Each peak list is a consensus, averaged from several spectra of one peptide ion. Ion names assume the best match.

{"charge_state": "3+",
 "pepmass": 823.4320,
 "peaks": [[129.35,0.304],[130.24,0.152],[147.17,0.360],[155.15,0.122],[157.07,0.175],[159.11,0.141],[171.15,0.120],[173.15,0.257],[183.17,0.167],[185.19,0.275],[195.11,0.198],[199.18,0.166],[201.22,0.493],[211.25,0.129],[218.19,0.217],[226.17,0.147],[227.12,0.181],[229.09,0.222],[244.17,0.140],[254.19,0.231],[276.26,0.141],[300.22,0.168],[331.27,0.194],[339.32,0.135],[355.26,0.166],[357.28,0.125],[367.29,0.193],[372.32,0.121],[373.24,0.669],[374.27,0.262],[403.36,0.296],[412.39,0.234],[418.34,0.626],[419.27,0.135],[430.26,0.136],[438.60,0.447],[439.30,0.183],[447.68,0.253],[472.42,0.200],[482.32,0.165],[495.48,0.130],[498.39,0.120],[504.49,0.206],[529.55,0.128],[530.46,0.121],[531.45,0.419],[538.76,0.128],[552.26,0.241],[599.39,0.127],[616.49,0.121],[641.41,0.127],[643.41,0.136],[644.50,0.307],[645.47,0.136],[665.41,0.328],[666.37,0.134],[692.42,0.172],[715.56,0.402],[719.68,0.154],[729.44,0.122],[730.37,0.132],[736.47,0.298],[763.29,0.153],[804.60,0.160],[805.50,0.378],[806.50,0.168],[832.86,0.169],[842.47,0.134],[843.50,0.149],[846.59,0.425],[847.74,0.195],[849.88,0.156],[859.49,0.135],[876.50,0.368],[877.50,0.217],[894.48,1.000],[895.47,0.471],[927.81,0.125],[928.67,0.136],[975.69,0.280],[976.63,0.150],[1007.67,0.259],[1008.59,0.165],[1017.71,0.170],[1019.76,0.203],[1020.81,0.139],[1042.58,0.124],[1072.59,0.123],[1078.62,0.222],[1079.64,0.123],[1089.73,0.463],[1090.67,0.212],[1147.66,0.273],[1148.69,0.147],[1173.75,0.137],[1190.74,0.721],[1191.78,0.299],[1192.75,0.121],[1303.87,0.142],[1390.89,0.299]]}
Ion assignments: 147.17 y1; 218.19 y2; 331.27 y3; 418.34 y4; 531.45 y5; 644.50 y6; 715.56 y7; 846.59 y8; 975.69 y9; 1089.73 y10; 1190.74 y11; 1303.87 y12; 1390.89 y13; 195.11 b2; 155.15 b3^2+; 552.26 b5; 665.41 b6; 736.47 b7; 412.39 b8^2+; 894.48 b9; 1007.67 b10; 504.49 b10^2+; 1078.62 b11; 201.22 y2-17; 1173.75 y11-17; 805.50 b8-18; 876.50 b9-18; 1147.66 b12-18; 419.27 y4 isotope; 645.47 y6 isotope; 666.37 b6 isotope; 806.50 b8-18 isotope; 847.74 y8 isotope; 895.47 b9 isotope; 976.63 y9 isotope; 1008.59 b10 isotope; 1079.64 b11 isotope; 1090.67 y10 isotope; 1148.69 b12-18 isotope; 1191.78 y11 isotope
Possible sequences:
- GHNNEIASALASLTNEMALLSLAK: 99%
Chemical formula: C105H178N30O36S | Monoisotopic mass: 2467.2741 Da | Share of listed intensity explained: 53% | Order not shown by the fragments: G1-H2, N4-E5

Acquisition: The sample analysed here came from Zea mays. Fragmentation by HCD. Fragment tolerance: 0.5 m/z.